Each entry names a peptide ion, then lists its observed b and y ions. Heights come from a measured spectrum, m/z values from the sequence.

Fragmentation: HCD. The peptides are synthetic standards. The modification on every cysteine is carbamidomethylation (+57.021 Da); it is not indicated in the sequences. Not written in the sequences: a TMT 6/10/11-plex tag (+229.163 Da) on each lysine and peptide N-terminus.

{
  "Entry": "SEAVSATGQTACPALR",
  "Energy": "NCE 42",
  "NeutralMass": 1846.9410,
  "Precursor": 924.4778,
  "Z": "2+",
  "MZ": [175.119,288.203,317.202,359.240,446.245,456.293,517.282,616.350,687.361,703.382,774.419,788.408,875.467,916.467,932.489,973.488,1060.547,1074.536,1145.573,1161.595,1232.605,1331.674,1392.663,1402.711,1531.753],
  "RelativeIntensity": [659,90,400,20,999,340,839,460,90,270,180,60,100,20,70,80,60,60,70,30,150,50,10,60,20],
  "ion": ["y1","y2","b1","y3","b2","y4","b3","b4","y6","b5","b6","y7","b7","y8","b8","y9","b9","y10","y11","b10","y12","y13","b12","y14","y15"]
}

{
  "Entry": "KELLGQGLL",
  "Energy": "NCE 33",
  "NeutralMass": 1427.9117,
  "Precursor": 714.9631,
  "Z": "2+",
  "MZ": [132.102,245.186,302.207,430.266,471.823,487.287,500.334,564.363,587.428,592.874,600.372,649.416,716.471,829.555,942.639,999.660,1127.719,1184.740],
  "RelativeIntensity": [20,30,20,10,230,10,110,480,30,999,10,699,30,30,40,30,20,20],
  "ion": ["y1","y2","y3","y4","b4²⁺","y5","b5²⁺","b6²⁺","b1","b7²⁺","y6","b8²⁺","b2","b3","b4","b5","b6","b7"]
}

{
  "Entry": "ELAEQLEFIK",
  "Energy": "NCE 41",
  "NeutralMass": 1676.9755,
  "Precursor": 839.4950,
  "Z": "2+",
  "MZ": [359.213,376.276,472.297,489.360,543.334,636.428,672.377,765.471,800.435,878.555,913.519,1006.613,1042.562,1135.656,1189.630,1206.693,1302.714,1319.777],
  "RelativeIntensity": [999,619,529,210,400,200,390,100,380,60,130,20,180,20,50,20,10,10],
  "ion": ["b1","y1","b2","y2","b3","y3","b4","y4","b5","y5","b6","y6","b7","y7","b8","y8","b9","y9"]
}

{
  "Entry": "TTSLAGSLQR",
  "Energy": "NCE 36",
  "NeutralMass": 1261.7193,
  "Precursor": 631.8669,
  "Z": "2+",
  "MZ": [175.119,303.178,331.218,416.262,432.266,519.298,560.315,632.382,703.419,744.436,760.440,831.468,847.472,932.516,960.556],
  "RelativeIntensity": [939,20,150,20,50,130,60,999,140,190,180,110,320,270,70],
  "ion": ["y1","y2","b1","y3","b2","b3","y5","b4","b5","y7","b6","y8","b7","y9","b8"]
}

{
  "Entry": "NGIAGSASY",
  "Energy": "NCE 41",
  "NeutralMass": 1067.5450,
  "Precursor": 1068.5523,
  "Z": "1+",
  "MZ": [182.081,269.113,344.213,401.235,514.319,585.356,642.377,729.409],
  "RelativeIntensity": [40,30,460,999,370,190,160,100],
  "ion": ["y1","y2","b1","b2","b3","b4","b5","b6"]
}

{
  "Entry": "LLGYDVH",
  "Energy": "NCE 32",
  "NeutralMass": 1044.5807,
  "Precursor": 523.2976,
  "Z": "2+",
  "MZ": [156.077,255.145,343.254,370.172,456.338,513.360,590.257,676.423,703.341,791.450,890.518],
  "RelativeIntensity": [889,380,110,10,70,70,10,100,20,999,240],
  "ion": ["y1","y2","b1","y3","b2","b3","y5","b4","y6","b5","b6"]
}

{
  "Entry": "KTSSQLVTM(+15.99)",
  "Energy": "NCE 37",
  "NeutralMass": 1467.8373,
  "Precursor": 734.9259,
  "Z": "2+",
  "MZ": [166.053,267.101,431.774,495.803,552.345,587.428,601.879,652.403,688.476,775.508,862.540,990.598,1103.682,1202.751],
  "RelativeIntensity": [120,180,90,999,789,50,310,70,20,20,60,230,160,60],
  "ion": ["y1","y2","b4²⁺","b5²⁺","b6²⁺","b1","b7²⁺","b8²⁺","b2","b3","b4","b5","b6","b7"]
}

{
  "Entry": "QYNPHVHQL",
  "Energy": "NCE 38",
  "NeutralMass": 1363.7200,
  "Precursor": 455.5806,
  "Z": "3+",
  "MZ": [132.102,260.160,317.177,358.229,365.703,397.219,435.227,484.761,496.288,521.292,553.291,617.320,633.347,635.335,730.399,732.388,869.447,968.515],
  "RelativeIntensity": [230,50,30,999,30,699,460,120,40,529,60,40,30,729,30,50,140,60],
  "ion": ["y1","y2","y5²⁺","b1","y6²⁺","y3","b5²⁺","b6²⁺","y4","b2","b7²⁺","b8²⁺","y5","b3","y6","b4","b5","b6"]
}

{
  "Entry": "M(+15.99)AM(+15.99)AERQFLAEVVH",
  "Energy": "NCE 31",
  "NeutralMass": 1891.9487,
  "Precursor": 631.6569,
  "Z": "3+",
  "MZ": [156.077,255.145,354.214,476.233,483.256,549.806,554.293,613.797,649.846,667.377,670.339,705.857,758.882,770.378,819.913,869.447],
  "RelativeIntensity": [999,180,30,10,10,10,20,30,10,10,40,60,10,350,290,170],
  "ion": ["y1","y2","y3","b6²⁺","y4","y9²⁺","y5","b8²⁺","y11²⁺","y6","b9²⁺","b10²⁺","y13²⁺","b11²⁺","b12²⁺","b13²⁺"]
}

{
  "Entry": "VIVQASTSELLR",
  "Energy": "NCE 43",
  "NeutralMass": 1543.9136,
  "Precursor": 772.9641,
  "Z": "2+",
  "MZ": [175.119,288.203,329.239,401.287,442.323,530.330,541.391,617.362,669.450,718.409,740.487,805.441,827.519,876.479,928.567,1004.537,1015.599,1103.605,1144.641,1216.690,1370.809],
  "RelativeIntensity": [649,80,999,250,589,30,350,60,300,60,160,90,110,130,30,140,50,230,60,210,30],
  "ion": ["y1","y2","b1","y3","b2","y4","b3","y5","b4","y6","b5","y7","b6","y8","b7","y9","b8","y10","b9","y11","b11"]
}

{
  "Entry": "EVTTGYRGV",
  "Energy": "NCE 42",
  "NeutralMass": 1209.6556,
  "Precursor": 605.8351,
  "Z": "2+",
  "MZ": [118.086,175.108,359.213,377.198,458.281,494.272,518.785,547.296,551.294,559.329,652.341,660.377,717.398,753.389,852.457,880.461],
  "RelativeIntensity": [80,220,999,30,539,80,260,80,150,460,170,310,899,410,739,210],
  "ion": ["y1","y2","b1","y7²⁺","b2","y4","b7²⁺","b8²⁺","y5","b3","y6","b4","b5","y7","y8","b6"]
}